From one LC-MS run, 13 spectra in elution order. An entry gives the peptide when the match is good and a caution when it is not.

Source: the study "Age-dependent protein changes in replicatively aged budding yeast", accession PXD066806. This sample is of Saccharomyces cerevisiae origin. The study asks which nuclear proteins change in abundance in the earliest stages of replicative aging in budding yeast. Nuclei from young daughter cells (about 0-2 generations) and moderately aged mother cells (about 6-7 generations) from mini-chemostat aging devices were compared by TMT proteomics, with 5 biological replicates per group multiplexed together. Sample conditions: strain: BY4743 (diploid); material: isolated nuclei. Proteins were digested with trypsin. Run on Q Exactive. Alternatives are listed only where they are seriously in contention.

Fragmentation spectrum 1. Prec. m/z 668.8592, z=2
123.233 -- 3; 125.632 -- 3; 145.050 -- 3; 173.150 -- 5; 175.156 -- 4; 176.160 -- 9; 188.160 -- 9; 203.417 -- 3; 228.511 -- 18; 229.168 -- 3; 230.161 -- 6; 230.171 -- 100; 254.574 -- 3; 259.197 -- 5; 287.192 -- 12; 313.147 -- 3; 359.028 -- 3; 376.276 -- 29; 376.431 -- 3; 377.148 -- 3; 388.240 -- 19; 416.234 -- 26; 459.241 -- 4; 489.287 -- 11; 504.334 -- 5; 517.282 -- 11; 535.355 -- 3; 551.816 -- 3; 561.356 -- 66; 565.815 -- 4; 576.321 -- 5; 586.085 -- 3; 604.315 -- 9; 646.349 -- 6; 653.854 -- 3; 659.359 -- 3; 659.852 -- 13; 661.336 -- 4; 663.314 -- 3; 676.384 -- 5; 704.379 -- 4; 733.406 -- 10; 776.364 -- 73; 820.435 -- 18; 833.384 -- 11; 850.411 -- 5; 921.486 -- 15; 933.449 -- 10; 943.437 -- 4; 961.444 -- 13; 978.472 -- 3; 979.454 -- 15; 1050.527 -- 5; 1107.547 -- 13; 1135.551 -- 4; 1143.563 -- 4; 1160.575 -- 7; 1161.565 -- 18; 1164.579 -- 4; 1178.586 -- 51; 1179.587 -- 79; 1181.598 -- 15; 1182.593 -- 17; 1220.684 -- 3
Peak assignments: cleaved tag (230.171), a(1) (259.197), b(1) (287.192), y(1) (376.276), a(2) (388.240), b(2) (416.234), a(3) (489.287), y(2) (504.334), b(3) (517.282), y(3) (561.356), a(4) (576.321), b(4) (604.315), y(4)-NH3 (659.359), parent-H2O²⁺ (659.852), b(5) (661.336), y(4) (676.384), y(5) (733.406), b(6) (776.364), y(6) (820.435), b(7) (833.384), y(7) (921.486), a(8) (933.449), b(8)-H2O (943.437), b(8) (961.444), y(8) (1050.527)
Matches:
1. [TMT6plex]-GETSGN[Deamidated]GQK[TMT6plex] (prob. 0.99)
Formula: C49[13C]8H95N13[15N]2O21
Calculated monoisotopic mass: 1335.7036 Da
Bond coverage: 8 of 8
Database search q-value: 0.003

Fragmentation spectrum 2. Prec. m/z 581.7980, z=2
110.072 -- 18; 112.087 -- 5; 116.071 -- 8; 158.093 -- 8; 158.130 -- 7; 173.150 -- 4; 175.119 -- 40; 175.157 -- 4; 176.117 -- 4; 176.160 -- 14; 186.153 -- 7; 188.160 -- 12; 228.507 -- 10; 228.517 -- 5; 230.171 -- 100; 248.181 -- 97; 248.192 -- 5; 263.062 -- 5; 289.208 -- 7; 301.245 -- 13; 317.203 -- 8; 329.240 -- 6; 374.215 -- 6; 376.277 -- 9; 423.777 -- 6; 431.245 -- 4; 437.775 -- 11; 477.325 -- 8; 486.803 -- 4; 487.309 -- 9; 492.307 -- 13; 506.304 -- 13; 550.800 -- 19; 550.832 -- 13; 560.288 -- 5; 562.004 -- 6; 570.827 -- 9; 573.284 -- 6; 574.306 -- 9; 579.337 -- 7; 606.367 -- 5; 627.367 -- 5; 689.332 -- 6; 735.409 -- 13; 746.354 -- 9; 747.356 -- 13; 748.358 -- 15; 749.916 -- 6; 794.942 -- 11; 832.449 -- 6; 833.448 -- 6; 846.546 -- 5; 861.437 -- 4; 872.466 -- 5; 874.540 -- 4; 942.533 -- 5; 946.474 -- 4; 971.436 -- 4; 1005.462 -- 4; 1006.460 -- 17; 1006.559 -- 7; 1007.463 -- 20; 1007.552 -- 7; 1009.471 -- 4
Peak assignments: R-NH3 immonium (112.087), y(1)-NH3 (158.093), y(1) (175.119), cleaved tag (230.171), a(1) (289.208), b(1) (317.203), b(2) (431.245), b(3) (560.288), parent-NH3²⁺ (573.284), b(4) (689.332), b(5) (746.354)
Matches:
1. [TMT6plex]-SNEEGIER (prob. 0.70)

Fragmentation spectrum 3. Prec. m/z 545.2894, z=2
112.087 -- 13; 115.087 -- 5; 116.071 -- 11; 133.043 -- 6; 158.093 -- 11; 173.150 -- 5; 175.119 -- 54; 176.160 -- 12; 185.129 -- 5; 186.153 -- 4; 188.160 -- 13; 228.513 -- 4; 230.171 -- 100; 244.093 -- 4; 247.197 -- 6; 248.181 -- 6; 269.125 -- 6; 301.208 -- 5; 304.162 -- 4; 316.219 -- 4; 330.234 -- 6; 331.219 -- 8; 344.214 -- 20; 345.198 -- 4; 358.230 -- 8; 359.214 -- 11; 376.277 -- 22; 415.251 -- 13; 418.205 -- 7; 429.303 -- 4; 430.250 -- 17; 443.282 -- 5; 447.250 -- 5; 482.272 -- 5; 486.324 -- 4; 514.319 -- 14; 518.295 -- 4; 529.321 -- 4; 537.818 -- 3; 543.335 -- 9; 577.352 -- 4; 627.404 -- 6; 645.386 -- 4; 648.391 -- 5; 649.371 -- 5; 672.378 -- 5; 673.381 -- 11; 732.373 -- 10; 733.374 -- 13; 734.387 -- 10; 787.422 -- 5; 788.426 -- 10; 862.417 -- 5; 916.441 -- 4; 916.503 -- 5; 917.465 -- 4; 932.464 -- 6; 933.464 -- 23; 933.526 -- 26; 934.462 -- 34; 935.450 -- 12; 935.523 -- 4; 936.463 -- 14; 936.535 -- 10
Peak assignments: R-NH3 immonium (112.087), y(1)-NH3 (158.093), y(1) (175.119), cleaved tag (230.171), y(2) (304.162), a(1) (331.219), b(1) (359.214), y(3) (418.205), b(2) (430.250), b(3) (543.335), b(4) (672.378)
Matches:
1. [TMT6plex]-EALENER (prob. 0.98)
Formula: C42[13C]4H77N12[15N]O17
Calculated monoisotopic mass: 1088.5665 Da
Bond coverage: 6 of 6
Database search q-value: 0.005

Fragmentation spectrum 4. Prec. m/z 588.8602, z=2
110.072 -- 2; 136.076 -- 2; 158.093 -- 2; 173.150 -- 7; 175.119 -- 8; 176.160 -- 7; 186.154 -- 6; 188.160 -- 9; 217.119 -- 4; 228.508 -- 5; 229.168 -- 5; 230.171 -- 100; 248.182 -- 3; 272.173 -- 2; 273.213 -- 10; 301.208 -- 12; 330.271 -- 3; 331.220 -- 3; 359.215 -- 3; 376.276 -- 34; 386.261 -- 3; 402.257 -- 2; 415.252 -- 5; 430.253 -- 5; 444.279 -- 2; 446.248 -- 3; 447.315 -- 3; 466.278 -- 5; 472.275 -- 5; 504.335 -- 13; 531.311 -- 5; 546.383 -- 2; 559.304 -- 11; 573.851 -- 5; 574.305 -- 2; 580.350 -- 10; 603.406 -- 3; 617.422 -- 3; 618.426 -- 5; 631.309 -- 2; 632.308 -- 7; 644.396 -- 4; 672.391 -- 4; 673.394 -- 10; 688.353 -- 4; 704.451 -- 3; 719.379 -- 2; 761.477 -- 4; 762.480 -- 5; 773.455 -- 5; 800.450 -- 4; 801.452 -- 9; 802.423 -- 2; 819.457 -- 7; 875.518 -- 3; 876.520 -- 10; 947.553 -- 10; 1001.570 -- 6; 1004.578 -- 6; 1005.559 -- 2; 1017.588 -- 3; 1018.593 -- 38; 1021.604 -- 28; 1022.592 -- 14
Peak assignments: cleaved tag (230.171), a(1) (273.213), b(1) (301.208), y(1) (376.276), b(2) (415.252), a(3) (444.279), b(3) (472.275), y(2) (504.335), a(4) (531.311), b(4) (559.304), y(3) (617.422), y(3) 13C (618.426), a(5) (644.396), b(5) (672.391), b(5) 13C (673.394), y(4) (704.451), y(5) (761.477), y(5) 13C (762.480), b(6) (800.450), b(6) 13C (801.452), y(6) (875.518), y(6) 13C (876.520)
Matches:
1. [TMT6plex]-ANGSIQK[TMT6plex] as its M+1 isotope (prob. 0.99)
Formula: C45[13C]8H92N12[15N]2O15
Calculated monoisotopic mass: 1174.7076 Da
Bond coverage: 6 of 6
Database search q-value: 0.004

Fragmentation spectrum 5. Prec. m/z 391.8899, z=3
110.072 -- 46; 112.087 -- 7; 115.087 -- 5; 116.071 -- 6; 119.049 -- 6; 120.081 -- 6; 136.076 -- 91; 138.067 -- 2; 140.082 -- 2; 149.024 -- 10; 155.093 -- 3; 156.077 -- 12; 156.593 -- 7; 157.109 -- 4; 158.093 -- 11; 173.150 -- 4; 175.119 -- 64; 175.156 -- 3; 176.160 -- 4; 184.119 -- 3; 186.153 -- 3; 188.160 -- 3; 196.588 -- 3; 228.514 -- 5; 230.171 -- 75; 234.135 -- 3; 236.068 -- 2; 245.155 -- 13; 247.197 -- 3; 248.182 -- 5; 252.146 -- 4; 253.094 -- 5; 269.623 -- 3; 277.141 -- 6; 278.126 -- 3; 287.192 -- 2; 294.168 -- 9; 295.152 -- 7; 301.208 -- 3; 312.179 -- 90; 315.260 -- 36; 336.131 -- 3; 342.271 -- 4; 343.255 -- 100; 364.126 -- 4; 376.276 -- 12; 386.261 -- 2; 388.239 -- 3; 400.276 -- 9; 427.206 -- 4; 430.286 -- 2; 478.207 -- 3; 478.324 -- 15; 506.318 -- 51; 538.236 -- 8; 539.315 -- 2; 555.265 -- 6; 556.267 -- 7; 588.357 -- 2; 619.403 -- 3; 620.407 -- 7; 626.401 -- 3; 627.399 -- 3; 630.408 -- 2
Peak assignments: H immonium (110.072), R-NH3 immonium (112.087), Y immonium (136.076), y(2)²⁺ (156.593), y(1)-H2O (157.109), y(1)-NH3 (158.093), y(1) (175.119), cleaved tag (230.171), int. DH (253.094), y(4)-NH3²⁺ (269.623), y(2)-H2O (294.168), y(2)-NH3 (295.152), y(2) (312.179), a(1) (315.260), b(1) (343.255), y(3) (427.206), a(2) (478.324), b(2) (506.318), y(4)-NH3 (538.236), y(4) (555.265), b(3) (619.403)
Matches:
1. [TMT6plex]-LYLQDHR (prob. 0.98)
Formula: C50[13C]4H85N14[15N]O14
Calculated monoisotopic mass: 1172.6505 Da
Bond coverage: 6 of 6
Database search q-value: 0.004
Termini: one end was not made by the enzyme

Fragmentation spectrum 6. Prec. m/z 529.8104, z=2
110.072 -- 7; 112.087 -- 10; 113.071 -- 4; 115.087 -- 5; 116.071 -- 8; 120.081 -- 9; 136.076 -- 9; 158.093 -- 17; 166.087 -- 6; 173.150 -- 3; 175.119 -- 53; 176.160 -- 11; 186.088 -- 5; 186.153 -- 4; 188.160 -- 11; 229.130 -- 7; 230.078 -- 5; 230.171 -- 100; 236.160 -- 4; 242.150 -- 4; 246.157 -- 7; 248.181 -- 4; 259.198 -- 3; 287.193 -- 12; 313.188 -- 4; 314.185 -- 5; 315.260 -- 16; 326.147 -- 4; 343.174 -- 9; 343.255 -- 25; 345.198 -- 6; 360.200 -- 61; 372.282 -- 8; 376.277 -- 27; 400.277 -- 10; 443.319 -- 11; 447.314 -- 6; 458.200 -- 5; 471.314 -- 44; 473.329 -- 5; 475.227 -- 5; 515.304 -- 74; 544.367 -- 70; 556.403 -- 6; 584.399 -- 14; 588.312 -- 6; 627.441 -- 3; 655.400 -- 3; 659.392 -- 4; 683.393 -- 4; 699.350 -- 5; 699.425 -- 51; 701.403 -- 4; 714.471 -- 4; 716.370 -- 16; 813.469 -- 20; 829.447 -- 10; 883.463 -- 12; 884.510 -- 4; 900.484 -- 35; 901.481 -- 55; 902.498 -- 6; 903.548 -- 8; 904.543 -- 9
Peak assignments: R-NH3 immonium (112.087), y(1)-NH3 (158.093), y(1) (175.119), y(2)-NH3 (229.130), cleaved tag (230.171), y(2) (246.157), a(1) (315.260), y(3)-NH3 (343.174), b(1) (343.255), y(3) (360.200), a(2) (443.319), y(4)-NH3 (458.200), b(2) (471.314), y(4) (475.227), a(3) (556.403), b(3) (584.399), y(5) (588.312), y(6)-NH3 (699.350), b(4) (699.425), y(6) (716.370), b(5) (813.469), b(6) (884.510)
Matches:
1. [TMT6plex]-LQIDNAR (prob. 0.99)
Formula: C42[13C]4H80N13[15N]O14
Calculated monoisotopic mass: 1057.6083 Da
Bond coverage: 6 of 6
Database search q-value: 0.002
Termini: one end was not made by the enzyme

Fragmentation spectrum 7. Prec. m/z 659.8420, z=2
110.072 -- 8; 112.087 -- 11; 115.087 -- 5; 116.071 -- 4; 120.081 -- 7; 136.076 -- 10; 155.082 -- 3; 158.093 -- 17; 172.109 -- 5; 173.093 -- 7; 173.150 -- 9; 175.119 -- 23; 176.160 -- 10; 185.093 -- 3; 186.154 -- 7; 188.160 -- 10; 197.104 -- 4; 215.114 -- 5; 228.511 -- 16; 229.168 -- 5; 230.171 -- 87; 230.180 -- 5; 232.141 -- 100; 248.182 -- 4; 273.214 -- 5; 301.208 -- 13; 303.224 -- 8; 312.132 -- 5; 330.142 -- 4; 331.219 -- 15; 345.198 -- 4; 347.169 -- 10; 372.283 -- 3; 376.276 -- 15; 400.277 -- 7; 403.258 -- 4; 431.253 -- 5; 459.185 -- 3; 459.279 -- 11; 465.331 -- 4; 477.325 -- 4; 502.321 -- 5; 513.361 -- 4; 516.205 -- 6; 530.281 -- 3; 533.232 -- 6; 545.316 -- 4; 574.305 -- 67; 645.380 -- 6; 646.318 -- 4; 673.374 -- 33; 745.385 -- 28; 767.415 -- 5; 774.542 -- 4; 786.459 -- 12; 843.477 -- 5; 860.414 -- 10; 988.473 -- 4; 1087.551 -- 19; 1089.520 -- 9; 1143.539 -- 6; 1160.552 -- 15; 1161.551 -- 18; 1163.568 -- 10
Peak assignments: R-NH3 immonium (112.087), y(1)-NH3 (158.093), y(1) (175.119), y(2)-NH3 (215.114), cleaved tag (230.171), y(2) (232.141), a(1) (303.224), y(3)-NH3 (330.142), b(1) (331.219), y(3) (347.169), y(4)-NH3 (459.185), b(2) (459.279), y(5)-NH3 (516.205), y(5) (533.232), b(3) (574.305), a(4) (645.380), y(6) (646.318), b(4) (673.374), y(7) (745.385), b(5) (786.459), b(6) (843.477), y(8) (860.414), y(9) (988.473), b(8) (1087.551)
Matches:
1. [TMT6plex]-TQDVLGEN[Deamidated]GR (prob. 0.99)
Formula: C51[13C]4H92N15[15N]O21
Calculated monoisotopic mass: 1317.6727 Da
Bond coverage: 9 of 9
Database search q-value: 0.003

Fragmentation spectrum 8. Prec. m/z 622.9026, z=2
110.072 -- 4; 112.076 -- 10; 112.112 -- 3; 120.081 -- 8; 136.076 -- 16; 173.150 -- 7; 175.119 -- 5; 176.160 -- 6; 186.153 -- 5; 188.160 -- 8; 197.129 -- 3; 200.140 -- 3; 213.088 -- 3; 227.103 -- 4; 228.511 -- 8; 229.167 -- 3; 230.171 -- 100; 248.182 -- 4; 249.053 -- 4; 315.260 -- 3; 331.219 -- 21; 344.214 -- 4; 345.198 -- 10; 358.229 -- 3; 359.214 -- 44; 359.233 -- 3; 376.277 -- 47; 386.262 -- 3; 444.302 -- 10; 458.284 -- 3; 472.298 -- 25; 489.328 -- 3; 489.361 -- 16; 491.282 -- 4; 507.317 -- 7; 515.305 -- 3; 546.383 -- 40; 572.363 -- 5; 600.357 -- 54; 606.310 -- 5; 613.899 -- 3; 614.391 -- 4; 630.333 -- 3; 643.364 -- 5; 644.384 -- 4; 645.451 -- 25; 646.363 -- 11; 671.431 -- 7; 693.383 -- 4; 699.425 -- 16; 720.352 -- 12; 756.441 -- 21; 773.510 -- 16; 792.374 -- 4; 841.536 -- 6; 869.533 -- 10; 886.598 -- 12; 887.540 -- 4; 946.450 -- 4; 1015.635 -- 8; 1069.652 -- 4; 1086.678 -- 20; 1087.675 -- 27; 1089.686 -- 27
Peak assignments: cleaved tag (230.171), a(1) (331.219), b(1) (359.214), y(1) (376.277), a(2) (444.302), b(2) (472.298), y(2) (489.361), y(3) (546.383), a(3) (572.363), b(3) (600.357), parent-H2O²⁺ (613.899), parent-NH3²⁺ (614.391), y(4) (645.451), a(4) (671.431), b(4) (699.425), b(5) (756.441), y(5) (773.510), a(6) (841.536), b(6) (869.533), y(6) (886.598)
Matches:
1. [TMT6plex]-ELQVGLK[TMT6plex] (prob. 0.99)
Formula: C51[13C]8H103N11[15N]2O15
Calculated monoisotopic mass: 1243.7906 Da
Bond coverage: 6 of 6
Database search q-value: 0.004
Termini: one end was not made by the enzyme

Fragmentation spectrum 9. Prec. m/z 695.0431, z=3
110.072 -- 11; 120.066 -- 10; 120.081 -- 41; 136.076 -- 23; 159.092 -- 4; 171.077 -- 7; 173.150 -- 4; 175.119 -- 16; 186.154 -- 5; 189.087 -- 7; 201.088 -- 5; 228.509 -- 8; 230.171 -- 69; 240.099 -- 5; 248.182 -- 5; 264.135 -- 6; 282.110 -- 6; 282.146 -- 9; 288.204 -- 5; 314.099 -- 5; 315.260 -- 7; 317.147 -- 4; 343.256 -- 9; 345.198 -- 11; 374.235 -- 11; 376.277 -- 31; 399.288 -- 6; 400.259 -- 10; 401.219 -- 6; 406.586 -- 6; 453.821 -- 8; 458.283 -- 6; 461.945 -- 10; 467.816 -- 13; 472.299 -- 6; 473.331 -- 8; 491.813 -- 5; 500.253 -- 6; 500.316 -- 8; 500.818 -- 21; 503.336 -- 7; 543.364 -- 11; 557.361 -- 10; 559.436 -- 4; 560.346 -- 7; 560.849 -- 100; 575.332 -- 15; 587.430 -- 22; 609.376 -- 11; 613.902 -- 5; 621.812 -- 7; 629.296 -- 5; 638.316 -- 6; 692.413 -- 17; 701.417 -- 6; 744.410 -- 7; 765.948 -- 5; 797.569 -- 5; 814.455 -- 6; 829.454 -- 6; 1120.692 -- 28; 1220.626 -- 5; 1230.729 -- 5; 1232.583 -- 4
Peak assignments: H immonium (110.072), y(1) (120.066), F immonium (120.081), y(2)-H2O (189.087), cleaved tag (230.171), int. PPS-H2O (264.135), int. PPS (282.146), y(3)-H2O (317.147), b(3)²⁺ (399.288), b(4)²⁺ (467.816), int. PPSFA (500.253), b(5)²⁺ (503.336), a(1) (559.436), b(6)²⁺ (560.849), b(1) (587.430), b(7)²⁺ (609.376), int. PPSFAE (629.296), b(9)-H2O²⁺ (692.413), b(9)²⁺ (701.417), b(10)-H2O²⁺ (765.948), b(3) (797.569), b(6) (1120.692)
Matches:
1. [TMT6plex]-K[TMT6plex]PIHADPPSFAEQST (prob. 0.99)
Formula: C88[13C]8H149N21[15N]2O28
Calculated monoisotopic mass: 2082.1151 Da
Bond coverage: 8 of 14
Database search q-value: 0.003
Termini: one end was not made by the enzyme

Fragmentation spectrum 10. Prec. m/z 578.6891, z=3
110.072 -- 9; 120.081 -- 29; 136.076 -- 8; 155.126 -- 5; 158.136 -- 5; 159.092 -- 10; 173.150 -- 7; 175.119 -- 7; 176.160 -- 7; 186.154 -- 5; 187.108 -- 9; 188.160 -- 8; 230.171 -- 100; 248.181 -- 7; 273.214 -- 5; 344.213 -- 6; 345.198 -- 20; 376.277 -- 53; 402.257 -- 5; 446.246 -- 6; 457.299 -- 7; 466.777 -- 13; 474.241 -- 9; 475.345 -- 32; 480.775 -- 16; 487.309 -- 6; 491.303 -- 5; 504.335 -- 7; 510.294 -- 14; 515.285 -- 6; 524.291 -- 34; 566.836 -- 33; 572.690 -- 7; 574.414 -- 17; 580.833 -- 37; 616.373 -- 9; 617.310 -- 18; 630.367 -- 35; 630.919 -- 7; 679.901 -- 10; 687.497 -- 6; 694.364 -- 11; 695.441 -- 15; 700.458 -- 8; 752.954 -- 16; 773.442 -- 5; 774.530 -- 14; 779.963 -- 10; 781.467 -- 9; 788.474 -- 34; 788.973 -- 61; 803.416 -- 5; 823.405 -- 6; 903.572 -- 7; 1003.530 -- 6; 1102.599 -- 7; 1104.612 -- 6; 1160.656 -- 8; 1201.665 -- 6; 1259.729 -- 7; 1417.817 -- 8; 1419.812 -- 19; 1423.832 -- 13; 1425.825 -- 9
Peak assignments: cleaved tag (230.171), b(1) (345.198), y(1) (376.277), a(2) (446.246), b(2) (474.241), y(2) (475.345), b(4)²⁺ (480.775), b(5)-H2O²⁺ (515.285), b(5)²⁺ (524.291), parent-H2O³⁺ (572.690), y(3) (574.414), b(6)²⁺ (580.833), b(7)²⁺ (630.367), y(7)²⁺ (630.919), b(8)²⁺ (679.901), y(4) (687.497), y(8)²⁺ (695.441), y(5) (774.530), y(6) (903.572), b(6) (1160.656), b(7) (1259.729)
Matches:
1. [TMT6plex]-DEK[TMT6plex]ESLVVK[TMT6plex] (prob. 0.99)
Formula: C69[13C]12H139N14[15N]3O23
Calculated monoisotopic mass: 1733.0543 Da
Bond coverage: 8 of 8
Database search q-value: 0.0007
Termini: one end was not made by the enzyme

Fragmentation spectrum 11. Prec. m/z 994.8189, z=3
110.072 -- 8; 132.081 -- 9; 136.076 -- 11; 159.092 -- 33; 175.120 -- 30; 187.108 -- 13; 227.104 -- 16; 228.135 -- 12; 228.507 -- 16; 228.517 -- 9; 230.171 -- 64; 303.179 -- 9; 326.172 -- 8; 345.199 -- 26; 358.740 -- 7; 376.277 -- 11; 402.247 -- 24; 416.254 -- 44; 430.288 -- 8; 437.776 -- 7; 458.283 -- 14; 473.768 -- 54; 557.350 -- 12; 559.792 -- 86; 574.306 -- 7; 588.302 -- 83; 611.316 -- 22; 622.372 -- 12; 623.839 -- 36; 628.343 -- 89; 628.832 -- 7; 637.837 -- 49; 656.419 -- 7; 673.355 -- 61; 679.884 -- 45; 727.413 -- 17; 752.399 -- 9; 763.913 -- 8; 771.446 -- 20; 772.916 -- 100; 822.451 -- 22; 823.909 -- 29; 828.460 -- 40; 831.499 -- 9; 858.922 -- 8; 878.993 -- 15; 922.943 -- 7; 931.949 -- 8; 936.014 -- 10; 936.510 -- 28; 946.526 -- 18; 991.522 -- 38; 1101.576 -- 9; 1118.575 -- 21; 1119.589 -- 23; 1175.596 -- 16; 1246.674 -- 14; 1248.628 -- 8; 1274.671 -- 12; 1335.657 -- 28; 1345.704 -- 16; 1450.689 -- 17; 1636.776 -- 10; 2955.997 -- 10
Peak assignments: Y immonium (136.076), W immonium (159.092), y(1) (175.120), int. PE (227.104), int. VQ (228.135), cleaved tag (230.171), y(2) (303.179), int. VPE (326.172), b(2)²⁺ (358.740), y(3) (402.247), b(3)²⁺ (416.254), b(4)²⁺ (473.768), b(6)²⁺ (559.792), b(7)²⁺ (588.302), y(5)-NH3 (611.316), y(5) (628.343), b(8)-H2O²⁺ (628.832), b(8)²⁺ (637.837), b(9)²⁺ (673.355), y(6) (727.413), b(11)²⁺ (823.909), y(7) (828.460), b(3) (831.499), b(13)-H2O²⁺ (922.943), b(13)²⁺ (931.949), b(4) (946.526), y(8) (991.522), y(9)-H2O (1101.576), b(6) (1118.575), y(9) (1119.589), b(7) (1175.596), a(8) (1246.674), y(10) (1248.628), b(8) (1274.671), y(11) (1335.657), b(9) (1345.704), y(12) (1450.689), y(13) (1636.776)
Matches:
1. [TMT6plex]-K[TMT6plex]EDDGDGVAWDSEQYTVPEVQR as its M+1 isotope (prob. 0.99)
Formula: C123[13C]8H199N31[15N]2O46
Calculated monoisotopic mass: 2980.4456 Da
Bond coverage: 18 of 21
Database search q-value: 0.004

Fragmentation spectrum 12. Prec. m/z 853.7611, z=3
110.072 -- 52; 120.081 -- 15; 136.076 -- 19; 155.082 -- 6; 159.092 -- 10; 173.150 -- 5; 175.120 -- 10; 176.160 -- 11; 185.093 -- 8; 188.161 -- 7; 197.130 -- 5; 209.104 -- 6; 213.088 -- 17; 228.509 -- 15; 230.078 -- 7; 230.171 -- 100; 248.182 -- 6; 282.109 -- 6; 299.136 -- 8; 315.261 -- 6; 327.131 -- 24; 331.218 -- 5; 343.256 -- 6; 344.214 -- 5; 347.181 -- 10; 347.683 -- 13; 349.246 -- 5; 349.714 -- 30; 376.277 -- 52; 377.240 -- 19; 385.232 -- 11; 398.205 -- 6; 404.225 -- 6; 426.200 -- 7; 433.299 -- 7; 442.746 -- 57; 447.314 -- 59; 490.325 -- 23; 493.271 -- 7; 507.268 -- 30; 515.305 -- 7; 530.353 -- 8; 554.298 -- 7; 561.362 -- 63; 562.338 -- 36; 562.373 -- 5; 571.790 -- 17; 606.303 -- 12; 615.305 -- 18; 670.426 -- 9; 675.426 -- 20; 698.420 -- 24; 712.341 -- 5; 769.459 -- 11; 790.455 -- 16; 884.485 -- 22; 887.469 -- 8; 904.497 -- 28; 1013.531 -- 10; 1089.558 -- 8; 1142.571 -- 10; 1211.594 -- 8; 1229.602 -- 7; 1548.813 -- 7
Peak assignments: H immonium (110.072), F immonium (120.081), int. SP (185.093), int. AH (209.104), int. PD (213.088), int. DN (230.078), cleaved tag (230.171), int. PDN (327.131), a(1) (349.246), b(4)²⁺ (349.714), y(1) (376.277), b(1) (377.240), b(5)²⁺ (385.232), int. PDNV (426.200), b(6)²⁺ (442.746), y(2) (447.314), b(2) (490.325), b(7)²⁺ (507.268), b(3) (561.362), y(3) (562.338), b(8)²⁺ (571.790), b(9)-H2O²⁺ (606.303), b(9)²⁺ (615.305), a(4) (670.426), y(4) (675.426), b(4) (698.420), b(11)-H2O²⁺ (712.341), b(5) (769.459), y(5) (790.455), b(6) (884.485), y(6)-NH3 (887.469), y(6) (904.497), b(7) (1013.531), b(8) (1142.571), b(9)-H2O (1211.594), b(9) (1229.602)
Matches:
1. [TMT6plex]-FIAHADEESPDNVNDIDAK[TMT6plex] as its M+1 isotope (prob. 0.80)
2. [TMT6plex]-FIAHADEESPDN[Deamidated]VNDIDAK[TMT6plex] (prob. 0.20)
A deamidated peptide is hard to tell from a heavier isotope of the unmodified one.

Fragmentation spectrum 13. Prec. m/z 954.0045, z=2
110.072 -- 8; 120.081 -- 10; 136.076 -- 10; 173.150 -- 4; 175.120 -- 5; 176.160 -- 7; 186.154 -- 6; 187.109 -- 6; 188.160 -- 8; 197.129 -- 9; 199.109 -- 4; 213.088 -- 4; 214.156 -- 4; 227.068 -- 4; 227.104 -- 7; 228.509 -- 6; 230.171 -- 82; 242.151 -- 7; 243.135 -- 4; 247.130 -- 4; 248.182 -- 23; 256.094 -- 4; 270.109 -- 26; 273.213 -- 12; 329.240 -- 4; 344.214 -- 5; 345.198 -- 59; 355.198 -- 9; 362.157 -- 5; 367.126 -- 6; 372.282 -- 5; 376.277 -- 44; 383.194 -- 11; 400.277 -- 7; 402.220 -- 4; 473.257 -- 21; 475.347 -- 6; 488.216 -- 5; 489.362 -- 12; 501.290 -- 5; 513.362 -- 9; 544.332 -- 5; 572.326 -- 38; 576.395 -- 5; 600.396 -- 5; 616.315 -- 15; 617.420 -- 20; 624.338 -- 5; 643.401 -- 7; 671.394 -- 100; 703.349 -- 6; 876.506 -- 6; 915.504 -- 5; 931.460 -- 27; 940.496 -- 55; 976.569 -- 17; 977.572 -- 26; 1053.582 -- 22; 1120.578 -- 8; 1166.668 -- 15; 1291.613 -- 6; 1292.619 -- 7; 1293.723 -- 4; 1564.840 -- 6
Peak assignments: F immonium (120.081), cleaved tag (230.171), b(1) (345.198), y(1) (376.277), b(2) (402.220), int. PFDQ (488.216), y(2) (489.362), b(3) (501.290), y(3)-NH3 (600.396), b(4) (616.315), y(3) (617.420), b(5) (703.349), b(7) (931.460), y(6) (976.569)
Matches:
1. [TMT6plex]-N[Deamidated]GVDSLDPFDQIK[TMT6plex] (prob. 0.98)
Formula: C79[13C]8H137N17[15N]2O28
Calculated monoisotopic mass: 1906.0090 Da
Bond coverage: 9 of 12
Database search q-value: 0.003